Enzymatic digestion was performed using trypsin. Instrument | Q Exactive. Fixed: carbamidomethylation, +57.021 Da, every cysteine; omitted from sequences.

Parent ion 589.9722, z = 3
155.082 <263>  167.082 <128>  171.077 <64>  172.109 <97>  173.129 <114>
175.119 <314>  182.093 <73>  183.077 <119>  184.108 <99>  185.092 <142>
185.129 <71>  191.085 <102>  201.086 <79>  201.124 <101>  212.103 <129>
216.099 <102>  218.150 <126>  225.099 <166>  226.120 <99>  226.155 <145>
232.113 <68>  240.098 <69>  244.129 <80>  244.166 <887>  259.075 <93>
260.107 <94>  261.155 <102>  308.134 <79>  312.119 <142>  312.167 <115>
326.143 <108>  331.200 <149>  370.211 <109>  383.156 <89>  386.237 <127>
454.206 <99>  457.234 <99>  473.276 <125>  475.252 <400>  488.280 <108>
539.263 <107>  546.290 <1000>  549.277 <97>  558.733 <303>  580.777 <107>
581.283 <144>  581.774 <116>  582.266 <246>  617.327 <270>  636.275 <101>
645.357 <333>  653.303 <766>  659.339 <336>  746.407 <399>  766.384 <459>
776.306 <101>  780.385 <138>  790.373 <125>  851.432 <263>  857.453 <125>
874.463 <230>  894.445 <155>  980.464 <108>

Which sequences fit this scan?
1) STHQQALQQTVASGSPK, almost certain

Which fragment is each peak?
167.082: int SP-H2O; 171.077: b2-H2O+; 173.129: int TV-CO; 185.092: int SP; 185.129: int AL; 201.124: int TV; 216.099: int ASG; 226.155: y2-H2O+; 244.166: y2+; 308.134: b3-H2O+; 326.143: b3+; 331.200: y3+; 370.211: y4-H2O+; 454.206: b4+; 475.252: y5+; 546.290: y6+; 582.266: b5+; 636.275: b6-NH3+; 645.357: y7+; 653.303: b6+; 746.407: y8+; 766.384: b7+; 874.463: y9+; 894.445: b8+

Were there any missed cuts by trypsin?
None present.